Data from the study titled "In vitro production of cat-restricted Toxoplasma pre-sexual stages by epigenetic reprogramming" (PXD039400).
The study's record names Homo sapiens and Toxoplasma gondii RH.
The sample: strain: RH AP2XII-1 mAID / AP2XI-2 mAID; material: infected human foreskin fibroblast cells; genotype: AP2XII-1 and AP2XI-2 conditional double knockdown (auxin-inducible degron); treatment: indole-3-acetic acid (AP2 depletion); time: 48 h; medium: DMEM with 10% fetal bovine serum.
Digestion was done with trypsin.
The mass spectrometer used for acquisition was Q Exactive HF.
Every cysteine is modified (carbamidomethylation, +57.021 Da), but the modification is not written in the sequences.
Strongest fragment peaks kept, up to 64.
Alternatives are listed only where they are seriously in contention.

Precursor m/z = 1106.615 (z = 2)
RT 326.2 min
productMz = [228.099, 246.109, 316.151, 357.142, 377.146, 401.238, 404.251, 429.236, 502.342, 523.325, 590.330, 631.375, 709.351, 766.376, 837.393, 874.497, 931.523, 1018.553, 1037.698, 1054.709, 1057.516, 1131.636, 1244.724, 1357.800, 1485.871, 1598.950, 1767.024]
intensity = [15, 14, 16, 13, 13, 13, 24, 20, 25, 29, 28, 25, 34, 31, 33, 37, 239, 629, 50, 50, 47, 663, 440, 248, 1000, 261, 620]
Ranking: {"EASASPALGALLLSGGSVETLLR": "98%"}
Theoretical neutral mass: 2211.2111 Da | Bonds covered: 11 of 22 | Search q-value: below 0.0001 | From protein: Diphthamide biosynthesis protein (BN1205_070480, B9QLS6) | Organism: Toxoplasma gondii | Precursor neutral mass: 2211.215 Da | Order not shown by the fragments: E1-S5, P6-A7, G9-A10, G16-V18, T20-R23
Fragment assignments: 228.099 -> int. SAS-H2O, 246.109 -> int. SAS, 316.151 -> int. SVE, 502.342 -> y4, 523.325 -> int. PALGAL, 631.375 -> y5, 709.351 -> b8-H2O, 766.376 -> b9-H2O, 874.497 -> y8, 931.523 -> y9, 1018.553 -> y10, 1131.636 -> y11, 1244.724 -> y12, 1357.800 -> y13, 1485.871 -> y15, 1598.950 -> y16, 1767.024 -> y18